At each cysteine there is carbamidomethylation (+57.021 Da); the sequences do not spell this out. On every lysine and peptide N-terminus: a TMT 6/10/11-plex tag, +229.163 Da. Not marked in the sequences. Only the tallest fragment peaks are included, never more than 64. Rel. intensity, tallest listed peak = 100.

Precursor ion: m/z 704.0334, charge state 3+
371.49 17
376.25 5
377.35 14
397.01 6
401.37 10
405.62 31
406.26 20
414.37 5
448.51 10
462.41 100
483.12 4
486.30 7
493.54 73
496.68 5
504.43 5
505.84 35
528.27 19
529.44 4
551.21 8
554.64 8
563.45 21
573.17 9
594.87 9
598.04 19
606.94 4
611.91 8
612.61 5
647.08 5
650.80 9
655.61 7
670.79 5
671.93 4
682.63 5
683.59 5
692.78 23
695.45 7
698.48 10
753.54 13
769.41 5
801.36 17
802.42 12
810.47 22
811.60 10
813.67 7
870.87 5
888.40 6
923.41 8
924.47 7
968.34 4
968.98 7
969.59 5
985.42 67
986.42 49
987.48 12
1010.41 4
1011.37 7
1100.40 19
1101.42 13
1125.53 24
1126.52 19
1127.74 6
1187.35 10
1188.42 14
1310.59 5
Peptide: AINPQGLSDPSPMSDPVR (99%)
Mods: only the fixed ones; Chemical formula: C87[13C]4H149N24[15N]O30S; Monoisotopic mass: 2109.0727 Da; Bonds covered: 11 of 17; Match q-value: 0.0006
Annotation: 486.30 (y4) | 573.17 (y5) | 801.36 (y7) | 401.37 (y7++) | 888.40 (y8) | 985.42 (y9) | 493.54 (y9++) | 1100.40 (y10) | 551.21 (y10++) | 1187.35 (y11) | 650.80 (y12++) | 414.37 (b2) | 528.27 (b3) | 753.54 (b5) | 377.35 (b5++) | 810.47 (b6) | 405.62 (b6++) | 923.41 (b7) | 462.41 (b7++) | 1010.41 (b8) | 505.84 (b8++) | 1125.53 (b9) | 563.45 (b9++) | 611.91 (b10++) | 769.41 (b13++) | 529.44 (b3 isotope) | 811.60 (b6 isotope) | 986.42 (y9 isotope) | 1101.42 (y10 isotope) | 1126.52 (b9 isotope)

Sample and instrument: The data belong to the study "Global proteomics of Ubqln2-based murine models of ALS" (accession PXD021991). Species in the dataset: Homo sapiens and Mus musculus. Sample details: material: hippocampus; tmt channels: Ubqln2 knockout and wild type littermates mixed; method: TMT10-plex SPS-MS3, Orbitrap Fusion; fraction: 2. Cleavage enzyme: trypsin. Frag. method: CID. Fragment m/z values are accurate only to about 0.5.